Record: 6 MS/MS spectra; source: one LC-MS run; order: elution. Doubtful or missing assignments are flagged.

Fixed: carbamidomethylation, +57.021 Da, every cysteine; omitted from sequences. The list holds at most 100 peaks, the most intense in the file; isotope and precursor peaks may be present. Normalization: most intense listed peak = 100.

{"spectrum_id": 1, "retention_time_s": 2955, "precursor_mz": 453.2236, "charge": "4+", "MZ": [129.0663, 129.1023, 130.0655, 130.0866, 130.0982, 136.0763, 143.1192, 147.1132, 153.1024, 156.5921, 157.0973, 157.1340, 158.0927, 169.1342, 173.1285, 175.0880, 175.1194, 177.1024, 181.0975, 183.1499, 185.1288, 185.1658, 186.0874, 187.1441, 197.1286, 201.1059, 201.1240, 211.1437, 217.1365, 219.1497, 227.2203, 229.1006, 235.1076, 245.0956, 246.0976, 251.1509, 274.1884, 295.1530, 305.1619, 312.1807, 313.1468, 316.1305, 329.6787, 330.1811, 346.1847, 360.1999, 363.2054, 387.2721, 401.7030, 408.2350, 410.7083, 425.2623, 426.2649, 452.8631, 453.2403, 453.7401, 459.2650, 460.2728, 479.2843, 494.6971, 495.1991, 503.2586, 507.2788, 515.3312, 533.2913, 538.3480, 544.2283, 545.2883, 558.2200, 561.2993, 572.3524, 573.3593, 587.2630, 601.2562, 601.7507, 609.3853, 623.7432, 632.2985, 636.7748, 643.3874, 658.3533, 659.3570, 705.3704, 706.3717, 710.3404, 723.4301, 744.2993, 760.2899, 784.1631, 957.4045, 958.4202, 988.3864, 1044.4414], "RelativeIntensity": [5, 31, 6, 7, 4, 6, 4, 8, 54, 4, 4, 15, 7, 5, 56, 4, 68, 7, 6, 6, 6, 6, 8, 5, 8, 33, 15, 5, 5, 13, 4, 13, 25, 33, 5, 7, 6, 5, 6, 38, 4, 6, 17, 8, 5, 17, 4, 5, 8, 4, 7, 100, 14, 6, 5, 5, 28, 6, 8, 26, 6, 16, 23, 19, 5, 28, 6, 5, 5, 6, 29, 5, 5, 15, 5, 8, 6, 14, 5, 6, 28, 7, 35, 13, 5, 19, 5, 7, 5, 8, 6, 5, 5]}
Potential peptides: {"PMPM[Oxidation]RDDEVNAILHR": "55%", "PM[Oxidation]PMRDDEVNAILHR": "40%"}
Assignments for the leading candidate: 425.26: y3 | 175.12: y1 | 312.18: y2 | 201.11: a2 | 538.35: y4 | 494.70: b8++ | 723.43: y6 | 601.26: b10++ | 426.26: y3 isotope | 229.10: b2 | 609.39: y5 | 760.29: int(PM[Oxidation]RDDE) | 158.09: y1-NH3 | 544.23: b9++ | 495.20: b8++ isotope | 295.15: y2-NH3 | 636.77: b11++ | 988.39: b8 | 408.24: y3-NH3 | 156.59: y2++

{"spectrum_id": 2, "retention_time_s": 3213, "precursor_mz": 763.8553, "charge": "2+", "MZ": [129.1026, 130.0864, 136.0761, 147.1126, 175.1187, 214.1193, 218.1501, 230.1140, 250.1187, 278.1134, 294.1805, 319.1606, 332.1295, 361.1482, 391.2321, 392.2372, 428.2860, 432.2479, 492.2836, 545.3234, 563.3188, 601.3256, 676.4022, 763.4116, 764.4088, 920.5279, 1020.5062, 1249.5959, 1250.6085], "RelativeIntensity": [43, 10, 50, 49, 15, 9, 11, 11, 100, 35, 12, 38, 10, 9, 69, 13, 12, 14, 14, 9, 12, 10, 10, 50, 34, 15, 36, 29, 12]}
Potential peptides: {"NYTQCDSLLIGDK": "90%"}
Assignments: 250.12: a2 | 136.08: immonium Y | 147.11: y1 | 129.10: y1-H2O | 319.16: y3 | 1020.51: y9 | 278.11: b2 | 1249.60: y11 | 432.25: y4 | 1250.61: y11 isotope | 230.11: int(TQ) | 130.09: y1-NH3 | 361.15: b3-H2O | 545.32: y5

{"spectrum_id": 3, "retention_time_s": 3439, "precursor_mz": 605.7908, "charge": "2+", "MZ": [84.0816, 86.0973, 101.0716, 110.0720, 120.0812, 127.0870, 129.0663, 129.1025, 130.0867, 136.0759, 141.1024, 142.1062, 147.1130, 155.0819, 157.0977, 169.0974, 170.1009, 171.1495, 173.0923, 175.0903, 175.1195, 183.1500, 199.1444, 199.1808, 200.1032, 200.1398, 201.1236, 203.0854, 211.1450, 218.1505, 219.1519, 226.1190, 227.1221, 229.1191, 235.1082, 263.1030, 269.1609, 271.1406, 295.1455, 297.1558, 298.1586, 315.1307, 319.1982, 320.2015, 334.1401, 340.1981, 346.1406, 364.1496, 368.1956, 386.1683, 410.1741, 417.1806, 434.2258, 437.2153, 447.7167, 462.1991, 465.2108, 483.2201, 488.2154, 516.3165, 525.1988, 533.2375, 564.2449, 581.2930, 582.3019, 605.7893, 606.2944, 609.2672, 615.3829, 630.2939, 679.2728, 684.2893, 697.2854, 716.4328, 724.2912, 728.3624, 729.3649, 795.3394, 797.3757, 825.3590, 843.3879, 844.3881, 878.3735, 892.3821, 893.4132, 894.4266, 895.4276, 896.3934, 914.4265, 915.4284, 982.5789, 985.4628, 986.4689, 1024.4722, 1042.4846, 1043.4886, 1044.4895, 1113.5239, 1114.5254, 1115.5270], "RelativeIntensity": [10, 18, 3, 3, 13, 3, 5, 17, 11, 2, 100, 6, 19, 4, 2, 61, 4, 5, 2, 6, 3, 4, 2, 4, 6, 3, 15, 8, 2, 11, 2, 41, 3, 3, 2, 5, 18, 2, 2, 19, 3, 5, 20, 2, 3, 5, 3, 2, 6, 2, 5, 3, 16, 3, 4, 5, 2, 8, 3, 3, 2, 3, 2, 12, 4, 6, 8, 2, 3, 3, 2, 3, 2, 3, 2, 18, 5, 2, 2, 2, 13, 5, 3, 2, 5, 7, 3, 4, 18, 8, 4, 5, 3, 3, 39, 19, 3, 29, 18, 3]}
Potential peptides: {"PAGAADFFDTAK": "99%"}
Assignments: 141.10: a2 | 169.10: b2 | 226.12: b3 | 1042.48: y10 | 1113.52: y11 | 319.20: y3 | 297.16: b4 | 147.11: y1 | 1043.49: y10 isotope | 728.36: y6 | 914.43: y8 | 1114.53: y11 isotope | 269.16: a4 | 129.10: y1-H2O | 434.23: y4 | 201.12: y2-NH3 | 120.08: immonium F | 843.39: y7 | 581.29: y5 | 218.15: y2 | 130.09: y1-NH3 | 84.08: immonium K-NH3 | 915.43: y8 isotope | 606.29: precursor++ isotope | 483.22: b6 | 368.20: b5 | 142.11: a2 isotope | 605.79: precursor++ | 200.10: int(AGA) | 263.10: int(DF) | 729.36: y6 isotope | 315.13: int(GAAD) | 985.46: y9 | 844.39: y7 isotope | 410.17: int(DFF) | 340.20: a5 | 129.07: int(AG) | 155.08: int(TA-H2O) | 170.10: b2 isotope | 582.30: y5 isotope | 986.47: y9 isotope | 298.16: b4 isotope | 630.29: b7 | 334.14: int(ADF) | 1024.47: y10-H2O | 227.12: b3 isotope | 346.14: int(FDT-H2O) | 1115.53: y11 2nd isotope | 1044.49: y10 2nd isotope | 200.14: y2-H2O | 101.07: int(AG-CO) | 320.20: y3 isotope | 465.21: b6-H2O | 295.15: int(FF) | 892.38: b9 | 271.14: int(AGAA) | 219.15: y2 isotope | 364.15: int(FDT) | 525.20: int(DFFD) | 235.11: int(DF-CO) | 173.09: int(TA)

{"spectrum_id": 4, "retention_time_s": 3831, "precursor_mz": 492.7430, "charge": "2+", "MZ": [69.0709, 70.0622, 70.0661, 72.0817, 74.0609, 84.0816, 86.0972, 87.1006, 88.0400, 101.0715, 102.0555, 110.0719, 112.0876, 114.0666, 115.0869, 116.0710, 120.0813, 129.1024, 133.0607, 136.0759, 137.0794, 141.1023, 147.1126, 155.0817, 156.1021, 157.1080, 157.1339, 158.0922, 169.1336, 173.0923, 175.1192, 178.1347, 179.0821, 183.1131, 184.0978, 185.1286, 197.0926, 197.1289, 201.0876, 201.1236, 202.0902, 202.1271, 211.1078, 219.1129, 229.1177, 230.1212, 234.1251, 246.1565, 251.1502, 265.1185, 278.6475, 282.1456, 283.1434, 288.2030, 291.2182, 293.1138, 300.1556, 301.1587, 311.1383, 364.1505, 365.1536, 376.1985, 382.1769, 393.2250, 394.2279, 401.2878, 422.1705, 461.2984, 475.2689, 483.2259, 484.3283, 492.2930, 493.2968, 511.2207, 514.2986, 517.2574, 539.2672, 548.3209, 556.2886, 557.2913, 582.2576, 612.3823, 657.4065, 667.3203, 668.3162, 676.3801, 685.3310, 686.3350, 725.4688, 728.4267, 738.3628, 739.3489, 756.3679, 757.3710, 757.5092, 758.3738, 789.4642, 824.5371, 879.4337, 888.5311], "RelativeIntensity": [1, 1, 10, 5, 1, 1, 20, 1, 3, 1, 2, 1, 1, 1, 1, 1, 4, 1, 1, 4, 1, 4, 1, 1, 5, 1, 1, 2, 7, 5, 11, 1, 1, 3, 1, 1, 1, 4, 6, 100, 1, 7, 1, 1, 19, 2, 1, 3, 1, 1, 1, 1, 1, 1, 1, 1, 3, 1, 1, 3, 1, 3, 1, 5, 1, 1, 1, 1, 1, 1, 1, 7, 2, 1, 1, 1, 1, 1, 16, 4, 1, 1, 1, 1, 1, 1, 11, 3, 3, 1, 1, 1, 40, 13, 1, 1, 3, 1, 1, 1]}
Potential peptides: {"DIAEYFAR": "99%"}
Assignments: 201.12: a2 | 756.37: y6 | 86.10: immonium L/I | 229.12: b2 | 556.29: y4 | 757.37: y6 isotope | 685.33: y5 | 175.12: y1 | 202.13: a2 isotope | 201.09: int(AE) | 393.23: y3 | 173.09: int(AE-CO) | 136.08: immonium Y | 120.08: immonium F | 557.29: y4 isotope | 300.16: b3 | 686.34: y5 isotope | 376.20: y3-NH3 | 364.15: int(AEY) | 246.16: y2 | 88.04: a1 | 102.06: immonium E | 158.09: y1-NH3 | 230.12: b2 isotope | 667.32: y5-H2O | 112.09: immonium R-NH3 | 539.27: y4-NH3 | 283.14: int(YF-CO) | 157.11: y1-H2O | 311.14: int(YF) | 739.35: y6-NH3 | 738.36: y6-H2O | 293.11: int(EY) | 511.22: int(AEYF) | 219.11: int(FA) | 87.10: immonium L/I isotope | 202.09: int(AE) isotope | 185.13: int(IA) | 157.13: int(IA-CO) | 265.12: int(EY-CO) | 382.18: int(YFA) | 394.23: y3 isotope | 758.37: y6 2nd isotope | 365.15: int(AEY) isotope | 211.11: b2-H2O | 278.65: y4++ | 282.15: b3-H2O | 137.08: immonium Y isotope | 301.16: b3 isotope

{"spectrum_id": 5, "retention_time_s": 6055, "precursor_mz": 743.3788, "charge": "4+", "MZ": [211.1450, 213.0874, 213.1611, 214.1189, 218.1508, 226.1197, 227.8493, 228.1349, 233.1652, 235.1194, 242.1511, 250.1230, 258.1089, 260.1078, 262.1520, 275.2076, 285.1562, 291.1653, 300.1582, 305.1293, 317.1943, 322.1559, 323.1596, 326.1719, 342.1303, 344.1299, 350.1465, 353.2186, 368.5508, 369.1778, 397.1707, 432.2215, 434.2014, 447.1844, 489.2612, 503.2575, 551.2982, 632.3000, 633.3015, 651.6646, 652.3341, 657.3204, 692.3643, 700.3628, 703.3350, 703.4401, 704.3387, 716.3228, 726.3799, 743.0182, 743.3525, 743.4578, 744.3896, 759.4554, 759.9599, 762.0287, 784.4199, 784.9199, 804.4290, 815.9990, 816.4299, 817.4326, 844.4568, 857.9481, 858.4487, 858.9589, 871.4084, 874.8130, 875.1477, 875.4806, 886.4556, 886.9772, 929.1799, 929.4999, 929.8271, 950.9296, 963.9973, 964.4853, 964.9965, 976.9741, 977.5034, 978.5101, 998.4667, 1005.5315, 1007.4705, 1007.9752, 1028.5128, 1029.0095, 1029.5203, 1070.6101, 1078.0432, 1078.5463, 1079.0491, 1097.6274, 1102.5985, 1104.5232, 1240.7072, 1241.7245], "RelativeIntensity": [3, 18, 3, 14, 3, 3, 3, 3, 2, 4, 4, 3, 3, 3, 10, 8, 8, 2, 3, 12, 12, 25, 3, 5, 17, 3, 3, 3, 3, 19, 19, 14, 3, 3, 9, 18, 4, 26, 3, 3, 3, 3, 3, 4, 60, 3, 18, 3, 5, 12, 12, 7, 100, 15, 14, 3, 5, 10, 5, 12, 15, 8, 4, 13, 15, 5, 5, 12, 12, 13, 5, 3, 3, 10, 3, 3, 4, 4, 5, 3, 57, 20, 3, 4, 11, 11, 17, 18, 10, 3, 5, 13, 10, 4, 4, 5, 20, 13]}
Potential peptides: {"AVSLIAIHQHGIPDDFPDEVIAEADAAR": "90%"}
Assignments: 703.34: y7 | 632.30: y6 | 1240.71: b12 | 704.34: y7 isotope | 1029.01: b19++ isotope | 503.26: y5 | 1028.51: b19++ | 342.13: int(PDE) | 858.45: b16++ isotope | 816.43: y8 | 432.22: y4 | 857.95: b16++ | 1078.55: b20++ isotope | 317.19: y3 | 1029.52: b19++ 2nd isotope | 1079.05: b20++ 2nd isotope | 817.43: y8 isotope | 326.17: int(IPD) | 1078.04: b20++ | 784.42: b15++ | 964.00: b18++ | 633.30: y6 isotope | 1070.61: b10 | 353.22: b4-H2O | 258.11: int(ADA)

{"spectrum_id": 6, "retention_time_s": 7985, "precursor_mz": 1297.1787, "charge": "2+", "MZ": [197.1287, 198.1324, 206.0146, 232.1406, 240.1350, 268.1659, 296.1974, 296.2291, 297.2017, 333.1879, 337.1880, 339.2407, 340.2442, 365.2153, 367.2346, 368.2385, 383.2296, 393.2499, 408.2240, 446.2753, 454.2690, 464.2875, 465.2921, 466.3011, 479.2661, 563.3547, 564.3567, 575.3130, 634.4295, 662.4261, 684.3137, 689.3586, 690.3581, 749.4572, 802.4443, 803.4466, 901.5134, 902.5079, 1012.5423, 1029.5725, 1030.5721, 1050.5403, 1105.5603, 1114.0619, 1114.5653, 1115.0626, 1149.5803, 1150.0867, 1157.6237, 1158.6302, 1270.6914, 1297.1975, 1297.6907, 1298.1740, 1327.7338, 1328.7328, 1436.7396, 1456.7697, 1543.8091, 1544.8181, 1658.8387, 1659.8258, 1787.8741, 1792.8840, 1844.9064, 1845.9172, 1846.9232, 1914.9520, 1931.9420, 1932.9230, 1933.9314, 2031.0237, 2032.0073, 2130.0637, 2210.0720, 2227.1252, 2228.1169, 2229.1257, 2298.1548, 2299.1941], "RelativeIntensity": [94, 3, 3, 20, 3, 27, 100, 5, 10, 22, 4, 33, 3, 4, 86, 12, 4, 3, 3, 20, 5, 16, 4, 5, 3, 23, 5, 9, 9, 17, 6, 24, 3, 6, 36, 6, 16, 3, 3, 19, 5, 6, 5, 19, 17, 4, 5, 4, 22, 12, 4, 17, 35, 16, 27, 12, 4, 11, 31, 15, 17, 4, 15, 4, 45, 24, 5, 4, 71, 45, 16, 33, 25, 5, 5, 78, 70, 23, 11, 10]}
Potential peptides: {"PVVAPVVSGEDSEGLQQVLNELTGR": "99%"}
Assignments: 296.20: b3 | 197.13: b2 | 367.23: b4 | 2227.13: y21 | 1931.94: y18 | 2228.12: y21 isotope | 1844.91: y17 | 802.44: y7 | 339.24: a4 | 2031.02: y19 | 1543.81: y14 | 268.17: int(VAP) | 1327.73: y12 | 1845.92: y17 isotope | 689.36: y6 | 563.35: b6 | 2229.13: y21 2nd isotope | 1157.62: y10 | 333.19: y3 | 446.28: y4 | 232.14: y2 | 1114.06: y21++ | 1029.57: y9 | 1114.57: y21++ isotope | 662.43: b7 | 1658.84: y15 | 901.51: y8 | 464.29: b5 | 1544.82: y14 isotope | 1787.87: y16 | 1328.73: y12 isotope | 1158.63: y10 isotope | 368.24: b4 isotope | 2298.15: y22 | 1456.77: y13 | 297.20: b3 isotope | 575.31: y5 | 634.43: a7 | 803.45: y7 isotope | 749.46: b8 | 1050.54: b11 | 1030.57: y9 isotope | 2210.07: y21-NH3 | 1149.58: y22++ | 1846.92: y17 2nd isotope | 564.36: b6 isotope | 2130.06: y20 | 1105.56: y21-NH3++ | 1150.09: y22++ isotope | 1115.06: y21++ 2nd isotope | 1436.74: b15 | 383.23: int(PVVS) | 465.29: b5 isotope | 1012.54: y9-NH3 | 340.24: a4 isotope | 690.36: y6 isotope | 198.13: b2 isotope

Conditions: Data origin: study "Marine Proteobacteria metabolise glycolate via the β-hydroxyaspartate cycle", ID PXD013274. Sample from Paracoccus denitrificans PD1222. Experimental condition: strain: PD1222; material: cells; time: mid-exponential phase; extract: SDS lysate, tryptic peptides (SP3). The sample was digested using trypsin. What were the spectra measured on? Q Exactive.